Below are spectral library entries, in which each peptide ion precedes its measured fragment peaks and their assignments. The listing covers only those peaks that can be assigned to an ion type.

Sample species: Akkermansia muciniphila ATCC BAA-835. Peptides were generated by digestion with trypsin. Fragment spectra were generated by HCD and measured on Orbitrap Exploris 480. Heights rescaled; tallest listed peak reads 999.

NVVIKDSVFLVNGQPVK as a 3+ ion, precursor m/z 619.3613
101.071	350	immonium Q
120.081	575	immonium F
129.102	999	y1-H2O
130.086	146	y1-NH3
147.113	258	y1
186.124	567	a2
214.119	237	b2
313.188	162	b3
343.234	366	y3
528.315	189	y5
642.358	575	y6
741.427	566	y7
756.423	122	b7
854.511	237	y8
1001.582	190	y9
1002.570	234	b9
Reliability: near certain

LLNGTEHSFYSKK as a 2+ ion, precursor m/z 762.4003
129.102	562	y1-H2O
130.086	130	y1-NH3
147.113	297	y1
199.180	693	a2
216.134	178	int SK
227.175	340	b2
275.207	130	y2
341.221	79	b3
362.239	187	y3
525.303	142	y4
592.291	183	y10²⁺
640.308	147	y11-H2O²⁺
640.800	282	y11-NH3²⁺
649.312	999	y11²⁺
672.371	132	y5
696.846	93	y12-H2O²⁺
697.345	111	y12-NH3²⁺
705.853	523	y12²⁺
753.392	498	parent-H2O²⁺
759.403	309	y6
765.390	130	b7
852.423	95	b8
896.463	376	y7
999.489	99	b9
1025.503	256	y8
1126.551	170	y9
1162.553	195	b10
1183.574	399	y10
1231.578	96	b11-H2O
1249.585	137	b11
1279.611	91	y11-H2O
1280.597	113	y11-NH3
1297.615	655	y11
1377.682	88	b12
Reliability: near certain

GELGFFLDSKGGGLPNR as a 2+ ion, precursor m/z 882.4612
120.081	315	immonium F
175.119	238	y1
187.071	244	b2
357.174	244	b4
386.215	598	y3
476.250	258	a5
504.245	246	b5
613.341	169	y6
630.839	347	y12²⁺
670.363	999	y7
704.370	173	y13²⁺
704.877	187	y13²⁺ isotope
732.882	468	y14²⁺
789.424	470	y15²⁺
789.927	515	y15²⁺ isotope
798.459	295	y8
885.492	903	y9
1000.517	937	y10
1113.600	881	y11
1260.670	812	y12
1407.728	173	y13
1464.764	273	y14
Reliability: near certain

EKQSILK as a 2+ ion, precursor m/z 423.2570
101.071	39	immonium Q
101.107	20	immonium K
102.055	44	a1
129.102	618	y1-H2O
130.086	205	y1-NH3
147.113	452	y1
216.099	25	int QS
240.134	245	b2-H2O
242.188	27	y2-H2O
257.162	20	int KQ
258.144	22	b2
260.196	211	y2
311.172	37	int QSI-H2O
329.182	59	int QSI
350.227	36	y6-NH3²⁺
358.737	103	y6²⁺
368.193	71	b3-H2O
373.279	49	y3
386.201	40	b3
414.253	999	parent-H2O²⁺
442.268	24	int QSIL
455.224	64	b4-H2O
460.312	263	y4
568.308	116	b5-H2O
570.360	83	y5-H2O
571.346	164	y5-NH3
586.320	40	b5
588.371	365	y5
681.397	40	b6-H2O
699.411	29	b6
716.457	48	y6
Reliability: near certain